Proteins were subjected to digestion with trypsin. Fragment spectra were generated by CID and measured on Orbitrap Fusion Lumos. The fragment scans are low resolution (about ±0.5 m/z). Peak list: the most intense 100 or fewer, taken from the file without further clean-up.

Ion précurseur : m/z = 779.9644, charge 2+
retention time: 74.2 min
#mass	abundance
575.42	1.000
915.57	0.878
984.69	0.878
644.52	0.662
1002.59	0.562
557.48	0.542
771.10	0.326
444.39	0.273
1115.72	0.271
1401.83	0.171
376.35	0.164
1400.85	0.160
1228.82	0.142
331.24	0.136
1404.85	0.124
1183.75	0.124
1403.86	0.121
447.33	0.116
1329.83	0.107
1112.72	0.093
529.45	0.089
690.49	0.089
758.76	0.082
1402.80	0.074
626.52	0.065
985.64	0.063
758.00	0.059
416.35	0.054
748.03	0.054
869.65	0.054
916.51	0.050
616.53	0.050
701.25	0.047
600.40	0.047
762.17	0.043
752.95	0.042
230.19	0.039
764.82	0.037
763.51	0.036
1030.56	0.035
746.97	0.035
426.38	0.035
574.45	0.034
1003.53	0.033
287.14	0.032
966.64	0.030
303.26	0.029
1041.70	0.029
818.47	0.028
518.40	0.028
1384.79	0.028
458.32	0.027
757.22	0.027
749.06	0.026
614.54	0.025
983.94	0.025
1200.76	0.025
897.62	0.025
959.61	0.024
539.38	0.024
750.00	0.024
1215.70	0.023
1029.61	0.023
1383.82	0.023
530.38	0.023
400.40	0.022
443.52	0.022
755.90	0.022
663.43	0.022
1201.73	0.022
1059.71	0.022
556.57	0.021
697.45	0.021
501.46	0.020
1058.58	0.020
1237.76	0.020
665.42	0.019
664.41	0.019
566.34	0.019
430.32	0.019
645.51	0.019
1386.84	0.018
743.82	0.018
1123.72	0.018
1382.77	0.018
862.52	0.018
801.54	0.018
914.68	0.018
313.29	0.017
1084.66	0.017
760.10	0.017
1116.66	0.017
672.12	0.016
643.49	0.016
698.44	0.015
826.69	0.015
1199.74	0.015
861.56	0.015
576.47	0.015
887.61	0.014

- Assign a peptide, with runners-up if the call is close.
  [+229.1629]-TLLSPQDGAAK[+229.1629]
Match confidence: 0.99
Runners-up: none

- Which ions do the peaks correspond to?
  303.26	a(1)
331.24	b(1)
376.35	y(1)
416.35	a(2)
426.38	b(2)-H2O
444.39	b(2)
447.33	y(2)
458.32	y(7)^2
518.40	y(3)
529.45	a(3)
539.38	b(3)-H2O
557.48	b(3)
575.42	y(4)
576.47	y(4) 13C
616.53	a(4)
626.52	b(4)-H2O
644.52	b(4)
645.51	b(4) 13C
690.49	y(5)
771.10	p-H2O^2
818.47	y(6)
869.65	b(6)
897.62	y(7)-H2O
915.57	y(7)
916.51	y(7) 13C
966.64	b(7)-H2O
984.69	b(7)
1002.59	y(8)
1003.53	y(8) 13C
1041.70	b(8)
1112.72	b(9)
1115.72	y(9)
1116.66	y(9) 13C
1183.75	b(10)
1228.82	y(10)